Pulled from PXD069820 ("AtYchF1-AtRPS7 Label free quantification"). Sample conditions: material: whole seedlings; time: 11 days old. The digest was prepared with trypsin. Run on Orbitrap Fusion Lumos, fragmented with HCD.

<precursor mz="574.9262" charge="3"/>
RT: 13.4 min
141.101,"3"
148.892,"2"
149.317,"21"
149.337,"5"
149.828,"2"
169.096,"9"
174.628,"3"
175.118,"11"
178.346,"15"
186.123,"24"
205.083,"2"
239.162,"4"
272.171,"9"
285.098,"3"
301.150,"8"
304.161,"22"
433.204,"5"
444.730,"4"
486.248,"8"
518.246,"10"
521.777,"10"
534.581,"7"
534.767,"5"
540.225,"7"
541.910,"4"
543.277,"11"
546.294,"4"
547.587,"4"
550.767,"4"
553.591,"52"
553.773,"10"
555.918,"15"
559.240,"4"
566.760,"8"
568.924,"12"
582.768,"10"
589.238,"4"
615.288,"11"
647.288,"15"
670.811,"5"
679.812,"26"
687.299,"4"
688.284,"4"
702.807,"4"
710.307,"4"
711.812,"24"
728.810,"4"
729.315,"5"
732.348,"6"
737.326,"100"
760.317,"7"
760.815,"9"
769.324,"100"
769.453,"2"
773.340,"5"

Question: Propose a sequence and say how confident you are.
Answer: GKDEEEM(+15.99)RGEIEER
ID confidence: 99%

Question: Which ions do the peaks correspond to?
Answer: 175.118 y1 +R, 304.161 y2 +E, 433.204 y3 +E, 546.294 y4 +I, 732.348 y6 +GE, 444.730 y7 2+ +R, 518.246 y8 2+ +M(+15.99), 582.768 y9 2+ +E, 647.288 y10 2+ +E, 711.812 y11 2+ +E, 769.324 y12 2+ +D, 555.918 y13 3+ +K, 186.123 b2 +GK, 301.150 b3 +D, 559.240 b5 +EE, 688.284 b6 +E, 589.238 b10 2+, 710.307 b12 2+ +IE, 486.248 y8-CH4SO 2+, 550.767 y9-CH4SO 2+, 615.288 y10-CH4SO 2+, 679.812 y11-CH4SO 2+, 702.807 y11-H2O 2+, 737.326 y12-CH4SO 2+, 760.317 y12-H2O 2+, 760.815 y12-NH3 2+, 169.096 b2-NH3, 553.591 prec-CH4SO 3+, 568.924 prec-H2O 3+